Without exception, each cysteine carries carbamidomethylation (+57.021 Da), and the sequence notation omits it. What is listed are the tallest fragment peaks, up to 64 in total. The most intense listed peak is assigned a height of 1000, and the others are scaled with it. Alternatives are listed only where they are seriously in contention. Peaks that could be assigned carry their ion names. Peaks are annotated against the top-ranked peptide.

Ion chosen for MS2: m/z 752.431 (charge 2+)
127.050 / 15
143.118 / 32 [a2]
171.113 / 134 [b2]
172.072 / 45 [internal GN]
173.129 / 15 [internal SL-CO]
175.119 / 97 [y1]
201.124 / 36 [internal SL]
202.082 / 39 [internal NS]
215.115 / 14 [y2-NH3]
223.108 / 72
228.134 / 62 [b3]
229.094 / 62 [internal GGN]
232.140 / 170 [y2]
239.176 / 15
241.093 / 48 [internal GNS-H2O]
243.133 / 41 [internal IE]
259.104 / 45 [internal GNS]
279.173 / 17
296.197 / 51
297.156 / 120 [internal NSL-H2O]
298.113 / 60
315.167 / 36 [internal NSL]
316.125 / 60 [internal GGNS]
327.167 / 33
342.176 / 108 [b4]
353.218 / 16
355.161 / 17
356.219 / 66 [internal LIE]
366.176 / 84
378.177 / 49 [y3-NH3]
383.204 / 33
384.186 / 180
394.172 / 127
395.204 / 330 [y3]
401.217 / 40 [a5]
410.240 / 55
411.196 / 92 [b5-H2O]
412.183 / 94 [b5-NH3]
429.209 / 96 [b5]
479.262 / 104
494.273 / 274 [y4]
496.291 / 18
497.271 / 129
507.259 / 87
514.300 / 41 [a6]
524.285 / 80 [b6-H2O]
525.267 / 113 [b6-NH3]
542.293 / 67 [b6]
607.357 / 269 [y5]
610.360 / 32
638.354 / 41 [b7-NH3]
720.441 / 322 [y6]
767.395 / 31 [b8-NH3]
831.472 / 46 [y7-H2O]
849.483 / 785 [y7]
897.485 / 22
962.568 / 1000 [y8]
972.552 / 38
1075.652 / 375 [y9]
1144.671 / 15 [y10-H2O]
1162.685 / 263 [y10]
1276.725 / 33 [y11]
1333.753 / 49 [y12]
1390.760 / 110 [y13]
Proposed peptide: LGGNSLIELLVYGR, probability 99%
Elemental formula: C68H114N18O20 | Intensity explained: 83% | Backbone bonds with an ion: 13 of 13 | Neutral mass: 1502.847 Da | Order not shown by the fragments: none

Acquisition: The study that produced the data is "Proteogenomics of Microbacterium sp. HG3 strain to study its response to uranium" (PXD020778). Origin (species): Microbacterium sp. Experimental condition: strain: HG3. The proteins underwent trypsin digestion. Instrument for these spectra: Q Exactive HF.